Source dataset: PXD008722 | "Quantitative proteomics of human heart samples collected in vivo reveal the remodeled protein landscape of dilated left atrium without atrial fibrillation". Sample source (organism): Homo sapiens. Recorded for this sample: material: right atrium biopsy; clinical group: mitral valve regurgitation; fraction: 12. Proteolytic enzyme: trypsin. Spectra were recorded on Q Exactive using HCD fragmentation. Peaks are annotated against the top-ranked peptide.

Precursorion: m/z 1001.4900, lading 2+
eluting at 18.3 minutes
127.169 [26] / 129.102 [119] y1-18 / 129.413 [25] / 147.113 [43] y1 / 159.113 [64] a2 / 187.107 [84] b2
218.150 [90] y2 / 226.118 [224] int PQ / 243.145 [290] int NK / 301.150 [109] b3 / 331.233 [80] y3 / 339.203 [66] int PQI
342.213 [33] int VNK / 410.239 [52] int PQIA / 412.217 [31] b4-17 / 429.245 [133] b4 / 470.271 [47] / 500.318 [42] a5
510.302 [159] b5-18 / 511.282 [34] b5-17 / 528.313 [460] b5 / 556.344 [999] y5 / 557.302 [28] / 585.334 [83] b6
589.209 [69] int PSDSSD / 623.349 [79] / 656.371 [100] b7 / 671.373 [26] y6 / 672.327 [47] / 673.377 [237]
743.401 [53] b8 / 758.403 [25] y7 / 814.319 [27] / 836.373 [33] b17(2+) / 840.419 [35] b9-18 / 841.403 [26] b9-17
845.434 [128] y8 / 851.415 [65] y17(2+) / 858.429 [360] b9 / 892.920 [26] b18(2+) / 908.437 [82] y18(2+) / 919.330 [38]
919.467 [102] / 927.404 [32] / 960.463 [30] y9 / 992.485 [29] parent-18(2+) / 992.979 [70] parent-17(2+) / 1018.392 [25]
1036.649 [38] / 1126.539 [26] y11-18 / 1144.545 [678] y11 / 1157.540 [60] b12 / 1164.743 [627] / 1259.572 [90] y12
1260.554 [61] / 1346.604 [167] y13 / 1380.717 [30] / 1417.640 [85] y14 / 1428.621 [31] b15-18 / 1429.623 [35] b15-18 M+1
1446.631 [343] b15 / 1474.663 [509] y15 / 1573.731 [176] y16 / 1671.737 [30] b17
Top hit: SVNKVGASDPSDSSDPQIAK
Match probability: 0.99
Chemical formula: C82H136N24O34; Share of listed intensity explained: 82%; Bond coverage: 16 of 19; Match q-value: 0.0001; Protein match: Titin (TTN, Q8WZ42); Protein positions: 27086-27105; Protein's organism: Homo sapiens; Measured neutral mass: 2000.965 Da